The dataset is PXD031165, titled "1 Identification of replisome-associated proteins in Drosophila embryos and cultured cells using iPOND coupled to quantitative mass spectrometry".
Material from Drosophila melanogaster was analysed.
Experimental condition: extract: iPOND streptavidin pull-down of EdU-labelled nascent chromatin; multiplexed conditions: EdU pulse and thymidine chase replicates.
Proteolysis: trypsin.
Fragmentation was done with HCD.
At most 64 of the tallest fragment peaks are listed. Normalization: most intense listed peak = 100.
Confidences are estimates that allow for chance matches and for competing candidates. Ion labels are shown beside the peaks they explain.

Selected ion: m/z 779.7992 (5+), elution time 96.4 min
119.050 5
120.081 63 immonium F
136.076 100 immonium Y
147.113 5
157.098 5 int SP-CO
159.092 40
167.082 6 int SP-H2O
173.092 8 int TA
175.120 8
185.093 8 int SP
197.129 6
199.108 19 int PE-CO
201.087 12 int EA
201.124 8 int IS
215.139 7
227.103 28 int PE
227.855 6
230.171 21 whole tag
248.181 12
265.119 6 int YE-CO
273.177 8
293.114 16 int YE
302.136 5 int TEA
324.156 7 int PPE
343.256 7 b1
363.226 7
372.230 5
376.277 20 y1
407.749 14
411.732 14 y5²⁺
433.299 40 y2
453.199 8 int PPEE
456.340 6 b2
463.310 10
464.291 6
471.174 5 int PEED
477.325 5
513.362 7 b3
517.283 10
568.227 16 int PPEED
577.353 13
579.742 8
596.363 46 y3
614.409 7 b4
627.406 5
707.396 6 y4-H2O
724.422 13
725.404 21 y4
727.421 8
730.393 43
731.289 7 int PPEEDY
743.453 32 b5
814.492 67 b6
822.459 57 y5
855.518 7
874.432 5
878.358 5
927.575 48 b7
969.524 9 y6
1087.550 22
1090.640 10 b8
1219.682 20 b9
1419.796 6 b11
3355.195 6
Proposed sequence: (tmt)-LIGTEAIYEISPPEEDYFNTTAELFPEYGK(tmt)
Match probability: 0.99
Lower-ranked matches: none
Modified residues: a TMT 6/10/11-plex tag on the N-terminus and a TMT 6/10/11-plex tag on K30; Monoisotopic mass: 3893.9545 Da; Precursor error: +1.3 ppm; Bonds covered: 16 of 29; Stretches of unproven order: I10-S11, P12-L24